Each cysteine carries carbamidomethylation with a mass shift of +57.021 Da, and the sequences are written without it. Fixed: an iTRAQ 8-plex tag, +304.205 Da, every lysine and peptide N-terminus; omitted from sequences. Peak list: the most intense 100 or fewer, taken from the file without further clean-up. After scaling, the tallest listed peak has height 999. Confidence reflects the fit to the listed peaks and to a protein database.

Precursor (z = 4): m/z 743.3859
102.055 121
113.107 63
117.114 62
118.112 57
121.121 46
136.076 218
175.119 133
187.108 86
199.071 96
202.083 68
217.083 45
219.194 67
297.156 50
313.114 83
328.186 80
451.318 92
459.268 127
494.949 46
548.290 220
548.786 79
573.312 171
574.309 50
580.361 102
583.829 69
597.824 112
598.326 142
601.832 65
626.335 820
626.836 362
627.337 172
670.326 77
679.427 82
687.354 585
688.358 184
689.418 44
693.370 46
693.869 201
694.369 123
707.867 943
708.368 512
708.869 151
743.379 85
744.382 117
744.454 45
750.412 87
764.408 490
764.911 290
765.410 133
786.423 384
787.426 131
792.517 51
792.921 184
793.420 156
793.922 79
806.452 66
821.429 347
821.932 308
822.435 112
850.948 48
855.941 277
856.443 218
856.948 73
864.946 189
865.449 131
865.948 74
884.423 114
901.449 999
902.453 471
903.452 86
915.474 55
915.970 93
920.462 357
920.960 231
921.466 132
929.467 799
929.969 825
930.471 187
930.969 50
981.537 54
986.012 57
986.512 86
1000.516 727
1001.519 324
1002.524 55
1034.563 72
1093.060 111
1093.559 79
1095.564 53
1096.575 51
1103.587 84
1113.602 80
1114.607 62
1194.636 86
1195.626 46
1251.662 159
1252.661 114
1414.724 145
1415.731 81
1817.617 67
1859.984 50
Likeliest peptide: IRDYENVGYLGGSEIVDVNNANVR
Match confidence: 0.99
Other candidates: -
Mods: only the fixed ones
Formula: C121[13C]7H204N37[15N]O43
Precursor mass error: -0.2 ppm
Explained intensity: 89%
Backbone bonds with an ion: 18 of 23
Protein's organism: Phaeodactylum tricornutum
Observed mass: 2969.514 Da
Marked peaks: 102.06 (Imm-E), 113.11 (reporter), 117.11 (reporter), 118.11 (reporter), 121.12 (reporter), 136.08 (Imm-Y), 175.12 (y1), 199.07 (int SE-H2O), 202.08 (int GGS), 217.08 (int SE), 328.19 (int IVD), 459.27 (y4), 548.29 (b6++), 548.79 (b6++ M+1), 573.31 (y5), 574.31 (y5 M+1), 597.82 (b7++), 598.33 (b7++ M+1), 626.34 (b8++), 626.84 (b8++ M+1), 627.34 (b8++ M+2), 670.33 (y6-NH3), 687.35 (y6), 688.36 (y6 M+1), 689.42 (b3), 707.87 (b9++), 708.37 (b9++ M+1), 708.87 (b9++ M+2), 743.38 (precursor++++), 764.41 (b10++), 764.91 (b10++ M+1), 765.41 (b10++ M+2), 786.42 (y7), 787.43 (y7 M+1), 792.92 (b11++), 793.42 (b11++ M+1), 793.92 (b11++ M+2), 821.43 (b12++), 821.93 (b12++ M+1), 822.44 (b12++ M+2), 855.94 (b13-H2O++), 856.44 (b13-H2O++ M+1), 856.95 (b13-H2O++ M+2), 864.95 (b13++), 865.45 (b13++ M+1), 865.95 (b13++ M+2), 884.42 (y8-NH3), 901.45 (y8), 902.45 (y8 M+1), 903.45 (y8 M+2), 920.46 (b14-H2O++), 920.96 (b14-H2O++ M+1), 921.47 (b14-H2O++ M+2), 929.47 (b14++), 929.97 (b14++ M+1), 930.47 (b14++ M+2), 930.97 (b14++ M+3), 981.54 (b5), 986.01 (b15++), 986.51 (b15++ M+1), 1000.52 (y9), 1001.52 (y9 M+1), 1002.52 (y9 M+2), 1093.06 (b17++), 1093.56 (b17++ M+1), 1095.56 (b6), 1096.58 (b6 M+1), 1113.60 (y10), 1114.61 (y10 M+1), 1194.64 (b7), 1195.63 (b7 M+1), 1251.66 (b8), 1252.66 (b8 M+1), 1414.72 (b9), 1415.73 (b9 M+1)

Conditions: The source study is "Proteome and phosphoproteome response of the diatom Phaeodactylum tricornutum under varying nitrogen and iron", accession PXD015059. Source species: Phaeodactylum tricornutum. Experimental condition: material: cells; fraction: fraction 2. The peptides were measured on LTQ Orbitrap Velos.